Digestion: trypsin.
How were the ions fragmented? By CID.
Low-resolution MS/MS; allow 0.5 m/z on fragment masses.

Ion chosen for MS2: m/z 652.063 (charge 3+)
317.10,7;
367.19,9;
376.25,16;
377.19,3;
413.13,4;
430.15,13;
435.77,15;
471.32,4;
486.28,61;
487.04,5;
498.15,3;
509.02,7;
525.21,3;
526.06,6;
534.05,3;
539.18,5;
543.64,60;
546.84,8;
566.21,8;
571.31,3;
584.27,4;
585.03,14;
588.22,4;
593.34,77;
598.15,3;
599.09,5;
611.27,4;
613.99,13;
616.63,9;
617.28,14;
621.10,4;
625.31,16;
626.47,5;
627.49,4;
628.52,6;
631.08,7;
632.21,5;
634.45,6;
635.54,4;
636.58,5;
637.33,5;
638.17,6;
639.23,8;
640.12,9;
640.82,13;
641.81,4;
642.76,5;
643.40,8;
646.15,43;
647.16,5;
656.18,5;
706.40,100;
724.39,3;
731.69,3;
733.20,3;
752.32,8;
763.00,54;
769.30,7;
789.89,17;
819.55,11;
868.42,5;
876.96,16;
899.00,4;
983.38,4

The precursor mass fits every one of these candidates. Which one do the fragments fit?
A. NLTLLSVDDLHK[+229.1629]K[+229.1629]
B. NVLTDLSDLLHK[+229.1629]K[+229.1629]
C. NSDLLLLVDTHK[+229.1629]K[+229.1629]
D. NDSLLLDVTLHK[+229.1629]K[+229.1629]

Option C.

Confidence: 0.99
Peak annotations:
mz,ion
317.10,b3
367.19,y2++
376.25,y1
377.19,y1 iso1
430.15,b4
435.77,y3++
486.28,y4++
525.21,b5-H2O
546.84,y10+++
593.34,y6++
640.82,y7-H2O++
646.15,precursor-H2O+++
706.40,y8++
763.00,y9++
769.30,b7
789.89,b12++
819.55,y10++
868.42,b8
876.96,y11++
983.38,b9